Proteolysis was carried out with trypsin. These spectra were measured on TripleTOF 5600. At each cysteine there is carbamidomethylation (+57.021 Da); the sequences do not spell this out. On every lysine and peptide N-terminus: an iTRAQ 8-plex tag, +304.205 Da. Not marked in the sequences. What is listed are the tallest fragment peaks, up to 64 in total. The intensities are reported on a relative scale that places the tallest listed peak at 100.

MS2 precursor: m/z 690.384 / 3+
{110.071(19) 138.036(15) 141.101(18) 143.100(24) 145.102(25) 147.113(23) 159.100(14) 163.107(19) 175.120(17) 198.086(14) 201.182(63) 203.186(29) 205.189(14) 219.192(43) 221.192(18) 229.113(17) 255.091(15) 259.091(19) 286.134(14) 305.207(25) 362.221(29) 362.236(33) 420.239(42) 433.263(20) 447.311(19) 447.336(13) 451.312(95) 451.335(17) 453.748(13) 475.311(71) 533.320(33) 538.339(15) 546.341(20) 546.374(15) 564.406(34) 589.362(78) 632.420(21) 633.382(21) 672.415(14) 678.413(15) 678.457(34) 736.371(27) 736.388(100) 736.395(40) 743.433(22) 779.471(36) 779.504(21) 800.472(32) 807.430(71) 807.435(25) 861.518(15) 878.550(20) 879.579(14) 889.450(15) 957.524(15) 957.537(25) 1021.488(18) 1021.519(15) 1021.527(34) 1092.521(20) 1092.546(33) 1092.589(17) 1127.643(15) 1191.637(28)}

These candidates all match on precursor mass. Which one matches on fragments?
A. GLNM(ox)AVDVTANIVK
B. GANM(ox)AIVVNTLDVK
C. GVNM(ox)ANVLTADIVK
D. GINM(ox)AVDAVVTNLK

D fits best. Matched fragment ions of the b and y series: 7 for A, 3 for B, 2 for C and 13 for D.

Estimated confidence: 0.99
Annotated peaks:
451.312 y1
564.406 y2
678.457 y3
779.504 y4
878.550 y5
362.236 b1
475.311 b2
589.362 b3
736.395 b4
807.435 b5
1021.527 b7
1092.546 b8
1191.637 b9
861.518 y5-NH3
743.433 b5-CH4SO
957.537 b7-CH4SO
1127.643 b9-CH4SO